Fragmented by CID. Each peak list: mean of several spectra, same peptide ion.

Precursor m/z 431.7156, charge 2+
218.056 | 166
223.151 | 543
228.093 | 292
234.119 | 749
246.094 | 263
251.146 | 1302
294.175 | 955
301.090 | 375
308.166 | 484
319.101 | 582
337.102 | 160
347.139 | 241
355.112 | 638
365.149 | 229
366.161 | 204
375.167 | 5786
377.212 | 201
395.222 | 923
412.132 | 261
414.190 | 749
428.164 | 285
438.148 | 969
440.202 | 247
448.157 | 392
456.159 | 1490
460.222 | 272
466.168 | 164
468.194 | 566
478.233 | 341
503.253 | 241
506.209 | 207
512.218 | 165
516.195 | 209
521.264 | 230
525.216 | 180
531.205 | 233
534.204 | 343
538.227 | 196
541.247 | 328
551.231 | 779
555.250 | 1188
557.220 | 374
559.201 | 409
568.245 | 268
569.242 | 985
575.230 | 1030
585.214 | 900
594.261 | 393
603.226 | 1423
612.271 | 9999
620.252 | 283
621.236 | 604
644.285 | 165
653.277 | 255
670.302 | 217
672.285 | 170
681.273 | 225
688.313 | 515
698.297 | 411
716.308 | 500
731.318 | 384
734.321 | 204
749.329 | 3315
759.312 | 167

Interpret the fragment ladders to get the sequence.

The 2+ precursor at m/z 431.7156 corresponds to a neutral mass of 861.417 Da.

y-ion ladder, read starting at the C-terminus, from H2O plus a proton (19.018):
y2 294.175: +275.157 = a gap that could be F + K
y3 395.222: +101.047 = T
y(n) 555.250: +160.028 = a gap that could be C + G
y(n) 612.271: +57.021 = G
y(n) 749.329: +137.058 = H
Intact peptide (MH+) less the final y ion: 113.09 = L/I

For the b series, read from the N-terminus and start from a proton (1.007):
b2 251.146: +250.139 = a gap that could be H + L/I
b3 308.166: +57.020 = G
b(n) 468.194: +160.028 = a gap that could be C + G
b(n) 569.242: +101.048 = T
b(n) 716.308: +147.066 = F
The last b ion falls 128.11 short of MH+ minus water, which corresponds to K

Together the steps give LHG[160.028 Da]TFK, with each open stretch written as its mass. L = Leu or Ile.

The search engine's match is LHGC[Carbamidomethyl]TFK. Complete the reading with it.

- C[Carbamidomethyl]: calculated 160.031, observed 160.028
Its calculated mass is 861.417 Da, and the precursor gives 861.417.

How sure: 0.99
Fragment assignments: 294.18 = y2 | 395.22 = y3 | 555.25 = y4 | 612.27 = y5 | 749.33 = y6 | 375.17 = y6++ | 251.15 = b2 | 308.17 = b3 | 468.19 = b4 | 569.24 = b5 | 716.31 = b6 | 377.21 = y3-H2O | 538.23 = y4-NH3 | 594.26 = y5-H2O | 731.32 = y6-H2O | 366.16 = y6-H2O++ | 551.23 = b5-H2O | 698.30 = b6-H2O | 223.15 = a2 | 440.20 = a4 | 541.25 = a5 | 688.31 = a6 | 218.06 = internal GC[Carbamidomethyl] | 301.09 = internal GC[Carbamidomethyl]T-H2O | 319.10 = internal GC[Carbamidomethyl]T | 355.11 = internal HGC[Carbamidomethyl] | 456.16 = internal HGC[Carbamidomethyl]T | 466.17 = internal GC[Carbamidomethyl]TF